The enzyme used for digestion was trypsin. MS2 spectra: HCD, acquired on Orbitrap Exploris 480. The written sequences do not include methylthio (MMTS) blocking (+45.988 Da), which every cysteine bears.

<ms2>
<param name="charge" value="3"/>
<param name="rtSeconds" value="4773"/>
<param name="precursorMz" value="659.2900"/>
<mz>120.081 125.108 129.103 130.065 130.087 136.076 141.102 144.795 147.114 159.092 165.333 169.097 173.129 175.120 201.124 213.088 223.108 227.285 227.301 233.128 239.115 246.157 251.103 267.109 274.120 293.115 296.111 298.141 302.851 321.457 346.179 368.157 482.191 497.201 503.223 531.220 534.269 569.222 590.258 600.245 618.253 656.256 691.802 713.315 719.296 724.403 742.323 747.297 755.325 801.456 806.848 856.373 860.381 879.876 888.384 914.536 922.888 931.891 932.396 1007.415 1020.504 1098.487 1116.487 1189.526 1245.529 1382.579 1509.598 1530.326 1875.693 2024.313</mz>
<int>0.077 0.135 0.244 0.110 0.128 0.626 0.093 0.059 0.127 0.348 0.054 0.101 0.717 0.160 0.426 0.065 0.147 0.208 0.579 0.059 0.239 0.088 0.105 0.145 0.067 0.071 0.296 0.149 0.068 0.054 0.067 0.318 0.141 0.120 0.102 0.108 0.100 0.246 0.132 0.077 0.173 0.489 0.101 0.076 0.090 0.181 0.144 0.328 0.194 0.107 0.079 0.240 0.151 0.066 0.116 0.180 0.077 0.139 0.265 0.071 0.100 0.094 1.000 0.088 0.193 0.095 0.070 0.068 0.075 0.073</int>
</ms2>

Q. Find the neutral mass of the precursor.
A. That works out to 1974.848 Da: (m/z − 1.00728) × 3.

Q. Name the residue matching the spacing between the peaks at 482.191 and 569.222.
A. The interval measures 87.031 and matches serine (S), residue mass 87.032.

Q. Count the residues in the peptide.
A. 16 residues in total.

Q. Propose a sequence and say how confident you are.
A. LSYETHEPYTVSSWCK - very strong, 99%

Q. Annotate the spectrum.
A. 129.103 y1-H2O | 130.087 y1-NH3 | 136.076 Y immonium | 147.114 y1 | 159.092 W immonium | 173.129 a2 | 201.124 b2 | 223.108 internal SY-CO | 239.115 internal TH | 251.103 internal SY | 267.109 internal HE | 274.120 internal SW | 293.115 internal YE | 296.111 y2 | 346.179 b3-H2O | 368.157 internal ETH | 482.191 y3 | 497.201 internal ETHE | 531.220 internal YETH | 569.222 y4 | 656.256 y5 | 691.802 y11++ | 742.323 y12++ | 755.325 y6 | 806.848 y13++ | 856.373 y7 | 860.381 b7 | 888.384 y14++ | 922.888 y15-H2O++ | 931.891 y15++ | 932.396 y15++ 13C | 1098.487 y9-H2O | 1116.487 y9 | 1245.529 y10 | 1382.579 y11

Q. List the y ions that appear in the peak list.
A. y1, y2, y3, y4, y5, y6, y7, y9, y10, y11, y12, y13, y14 and y15.

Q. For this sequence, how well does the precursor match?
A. m/z calculated: 659.2903. Resulting error: -0.5 ppm.

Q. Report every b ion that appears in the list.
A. b2 and b7.